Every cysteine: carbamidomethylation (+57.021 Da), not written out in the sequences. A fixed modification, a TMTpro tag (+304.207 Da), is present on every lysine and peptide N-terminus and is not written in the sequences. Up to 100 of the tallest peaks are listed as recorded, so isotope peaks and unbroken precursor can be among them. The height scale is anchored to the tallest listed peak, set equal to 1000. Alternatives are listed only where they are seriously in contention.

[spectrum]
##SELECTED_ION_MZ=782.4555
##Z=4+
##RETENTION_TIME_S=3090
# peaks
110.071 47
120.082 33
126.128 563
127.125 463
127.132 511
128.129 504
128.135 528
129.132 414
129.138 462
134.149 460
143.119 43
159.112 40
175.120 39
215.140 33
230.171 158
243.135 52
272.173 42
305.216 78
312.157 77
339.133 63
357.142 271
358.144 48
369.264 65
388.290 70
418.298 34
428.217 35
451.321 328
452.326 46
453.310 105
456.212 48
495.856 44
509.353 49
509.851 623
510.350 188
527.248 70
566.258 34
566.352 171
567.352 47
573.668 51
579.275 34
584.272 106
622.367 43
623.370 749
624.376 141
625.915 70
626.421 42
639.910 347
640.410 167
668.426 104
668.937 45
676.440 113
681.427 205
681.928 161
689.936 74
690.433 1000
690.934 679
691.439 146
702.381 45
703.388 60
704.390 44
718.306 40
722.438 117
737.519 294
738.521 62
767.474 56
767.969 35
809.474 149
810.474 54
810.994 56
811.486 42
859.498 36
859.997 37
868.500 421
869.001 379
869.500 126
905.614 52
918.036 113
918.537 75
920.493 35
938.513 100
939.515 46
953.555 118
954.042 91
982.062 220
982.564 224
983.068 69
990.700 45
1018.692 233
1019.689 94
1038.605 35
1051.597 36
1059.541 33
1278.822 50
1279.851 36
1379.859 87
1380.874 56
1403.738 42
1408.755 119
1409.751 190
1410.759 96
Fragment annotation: 126.13 -> tag reporter, 127.13 -> tag reporter, 127.13 -> tag reporter, 128.13 -> tag reporter, 128.14 -> tag reporter, 129.13 -> tag reporter, 129.14 -> tag reporter, 134.15 -> tag reporter, 215.14 -> IE-CO internal, 243.14 -> IE internal, 305.22 -> intact tag, 357.14 -> PGSD internal, 358.14 -> PGSD internal 13C, 369.26 -> b1++, 451.32 -> y1, 452.33 -> y1 13C, 453.31 -> b3++, 456.21 -> PGSDV internal, 509.85 -> b4++, 510.35 -> b4++ 13C, 527.25 -> PGSDVA internal, 566.35 -> y2, 567.35 -> y2 13C, 623.37 -> y3, 624.38 -> y3 13C, 639.91 -> b6++, 640.41 -> b6++ 13C, 681.43 -> b7-H2O++, 681.93 -> b7-H2O++ 13C, 690.43 -> b7++, 690.93 -> b7++ 13C, 691.44 -> b7++ 13C2, 722.44 -> y4, 737.52 -> b1, 738.52 -> b1 13C, 767.47 -> b9++, 767.97 -> b9++ 13C, 809.47 -> y5, 810.47 -> y5 13C, 810.99 -> b10++, 859.50 -> b11-H2O++, 860.00 -> b11-H2O++ 13C, 868.50 -> b11++, 869.00 -> b11++ 13C, 869.50 -> b11++ 13C2, 905.61 -> b3, 918.04 -> b12++, 918.54 -> b12++ 13C, 920.49 -> y6-H2O, 938.51 -> y6, 939.52 -> y6 13C, 953.56 -> b13++, 982.06 -> b14++, 982.56 -> b14++ 13C, 983.07 -> b14++ 13C2, 990.70 -> a4, 1018.69 -> b4, 1019.69 -> b4 13C, 1038.61 -> b15++, 1051.60 -> y7, 1278.82 -> b6, 1379.86 -> b7, 1380.87 -> b7 13C
Candidate: KPALPYTPGSDVAGIIESVGDK
Certainty: very strong, 99%
Alternative assignments: none
Modifications: only the fixed ones | Chemical formula: C123[13C]21H235N27[15N]6O42 | Explained intensity: 85% | Backbone bonds with an ion: 18 of 21 | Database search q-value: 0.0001 | Organism: Mus musculus | Residues the ladder does not order: P2-A3, P5-Y6, P8-G9

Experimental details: Sample: Mus musculus. Experimental condition: material: medial prefrontal cortex. Cleaved with trypsin. Analysis was carried out on Orbitrap Fusion Lumos.